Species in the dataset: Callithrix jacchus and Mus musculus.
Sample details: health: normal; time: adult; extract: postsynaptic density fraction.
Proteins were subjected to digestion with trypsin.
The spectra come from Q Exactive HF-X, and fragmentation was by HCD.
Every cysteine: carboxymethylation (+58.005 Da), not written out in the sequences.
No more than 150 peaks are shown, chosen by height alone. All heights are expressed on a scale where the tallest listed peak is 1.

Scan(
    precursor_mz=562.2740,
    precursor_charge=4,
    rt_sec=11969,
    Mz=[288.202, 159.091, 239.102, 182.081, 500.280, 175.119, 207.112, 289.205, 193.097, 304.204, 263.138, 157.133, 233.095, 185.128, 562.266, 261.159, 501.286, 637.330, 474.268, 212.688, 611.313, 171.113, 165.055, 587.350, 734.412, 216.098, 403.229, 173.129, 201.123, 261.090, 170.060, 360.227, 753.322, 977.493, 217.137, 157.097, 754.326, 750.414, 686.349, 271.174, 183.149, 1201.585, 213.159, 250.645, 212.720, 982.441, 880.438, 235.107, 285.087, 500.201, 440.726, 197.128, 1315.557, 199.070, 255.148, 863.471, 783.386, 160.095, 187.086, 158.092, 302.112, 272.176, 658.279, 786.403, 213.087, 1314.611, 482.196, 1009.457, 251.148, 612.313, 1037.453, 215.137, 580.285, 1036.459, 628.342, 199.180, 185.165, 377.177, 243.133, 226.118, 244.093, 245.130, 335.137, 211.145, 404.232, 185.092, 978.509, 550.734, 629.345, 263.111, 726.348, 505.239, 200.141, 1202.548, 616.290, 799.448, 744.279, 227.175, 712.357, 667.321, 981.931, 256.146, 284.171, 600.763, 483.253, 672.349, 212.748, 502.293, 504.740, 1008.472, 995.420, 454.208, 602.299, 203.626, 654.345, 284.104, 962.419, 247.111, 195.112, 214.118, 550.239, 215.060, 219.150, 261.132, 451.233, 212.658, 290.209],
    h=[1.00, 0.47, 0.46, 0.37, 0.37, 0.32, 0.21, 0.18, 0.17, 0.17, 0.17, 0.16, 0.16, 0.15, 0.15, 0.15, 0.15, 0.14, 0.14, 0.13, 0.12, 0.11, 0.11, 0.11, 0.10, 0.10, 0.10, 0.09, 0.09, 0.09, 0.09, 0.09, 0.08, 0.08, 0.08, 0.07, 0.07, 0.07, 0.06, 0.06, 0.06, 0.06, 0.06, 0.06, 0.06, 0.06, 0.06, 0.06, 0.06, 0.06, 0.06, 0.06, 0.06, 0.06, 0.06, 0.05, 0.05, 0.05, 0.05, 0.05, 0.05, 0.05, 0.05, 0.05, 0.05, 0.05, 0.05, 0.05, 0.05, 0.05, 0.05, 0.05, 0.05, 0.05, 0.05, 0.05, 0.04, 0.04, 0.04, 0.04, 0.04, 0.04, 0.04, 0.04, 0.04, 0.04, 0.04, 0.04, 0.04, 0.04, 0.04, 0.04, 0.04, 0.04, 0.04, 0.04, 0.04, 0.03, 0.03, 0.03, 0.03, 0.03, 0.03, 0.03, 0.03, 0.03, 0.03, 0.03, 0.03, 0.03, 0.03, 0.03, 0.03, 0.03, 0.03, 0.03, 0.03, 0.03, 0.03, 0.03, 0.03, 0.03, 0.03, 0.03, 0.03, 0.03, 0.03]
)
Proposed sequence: IAVCDEDKLSHNEFIGEIR [99%]
Modified residues: only the fixed ones
Chemical formula: C96H152N26O34S
Monoisotopic mass: 2245.0685 Da
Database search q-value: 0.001
Source protein: Double C2-like domain-containing protein (DOC2A, F6TWS2)
Peak assignments:
175.12,y1
288.20,y2
474.27,y4
587.35,y5
734.41,y6
863.47,y7
977.49,y8
1201.59,y10
981.93,y16^2
185.13,b2
158.09,y1-17
271.17,y2-17
157.13,a2
289.21,y2+i
290.21,y2+2i
982.44,y16^2+i
Probably co-isolated: SQHERDPWYDWDQPDLR, 4+, precursor 561.50. Ions: b2 216.10, y3 403.23, b4 482.20, y4 500.28, y5 628.34, b6 753.32, b8 1036.46